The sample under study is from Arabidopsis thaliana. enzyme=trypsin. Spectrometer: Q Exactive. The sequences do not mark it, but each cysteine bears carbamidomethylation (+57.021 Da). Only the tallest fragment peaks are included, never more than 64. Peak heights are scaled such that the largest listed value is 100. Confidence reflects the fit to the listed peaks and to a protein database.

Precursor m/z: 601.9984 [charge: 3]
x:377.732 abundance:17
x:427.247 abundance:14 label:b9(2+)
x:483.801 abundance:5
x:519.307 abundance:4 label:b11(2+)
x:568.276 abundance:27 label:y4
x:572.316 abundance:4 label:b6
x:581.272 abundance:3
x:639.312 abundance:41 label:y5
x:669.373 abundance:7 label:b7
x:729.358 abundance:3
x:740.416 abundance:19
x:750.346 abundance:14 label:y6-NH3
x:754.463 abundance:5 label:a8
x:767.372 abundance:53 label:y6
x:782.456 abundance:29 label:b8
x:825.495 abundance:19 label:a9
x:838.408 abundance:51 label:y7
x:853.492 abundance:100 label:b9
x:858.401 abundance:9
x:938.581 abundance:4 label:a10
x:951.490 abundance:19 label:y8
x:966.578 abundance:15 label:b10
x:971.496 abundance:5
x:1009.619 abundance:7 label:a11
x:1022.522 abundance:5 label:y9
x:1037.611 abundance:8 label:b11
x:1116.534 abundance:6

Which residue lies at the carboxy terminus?
Arginine, symbol R.

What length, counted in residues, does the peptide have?
17 amino acid residues.

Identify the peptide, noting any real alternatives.
IGTRGSPLALAQAYETR
ID confidence: 99%

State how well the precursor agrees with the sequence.
The calculated m/z is 601.9952, so the error is +5.2 ppm.